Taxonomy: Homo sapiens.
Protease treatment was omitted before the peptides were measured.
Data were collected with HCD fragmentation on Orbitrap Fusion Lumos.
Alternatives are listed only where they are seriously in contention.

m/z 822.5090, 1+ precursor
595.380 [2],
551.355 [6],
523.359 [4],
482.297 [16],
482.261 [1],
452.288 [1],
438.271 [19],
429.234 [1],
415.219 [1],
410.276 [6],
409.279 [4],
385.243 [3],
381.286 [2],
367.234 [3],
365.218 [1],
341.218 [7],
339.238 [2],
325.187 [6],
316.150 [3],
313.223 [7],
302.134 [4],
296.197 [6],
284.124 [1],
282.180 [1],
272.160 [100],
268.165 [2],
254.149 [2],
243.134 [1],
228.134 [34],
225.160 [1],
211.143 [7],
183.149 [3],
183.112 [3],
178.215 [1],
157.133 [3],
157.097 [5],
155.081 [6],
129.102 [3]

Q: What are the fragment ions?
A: y3 +PGV = 272.160, y4 +L = 385.243, y5 +P = 482.297, y6 +I = 595.380, b2 +GV = 157.097, b3 +A = 228.134, b4 +I = 341.218, b5 +P = 438.271, b6 +L = 551.355, y3-H2O = 254.149, y4-H2O = 367.234, a2 = 129.102, a4 = 313.223, a5 = 410.276, a6 = 523.359, int(PG) = 155.081, int(IP-CO) = 183.149, int(IP) = 211.143, int(LPG) = 268.165, int(AIP) = 282.180, int(PLPG) = 365.218

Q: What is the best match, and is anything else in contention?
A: GVAIPLPGV
Assignment confidence: almost certain, 99%

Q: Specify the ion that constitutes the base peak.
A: It is y3 at m/z 272.160: the last 3 residues (PGV), charge 1+.

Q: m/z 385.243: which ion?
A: m/z 385.243 = y4; the last 4 residues (LPGV), charge 1+.

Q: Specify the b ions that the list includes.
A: b2, b3, b4, b5 and b6.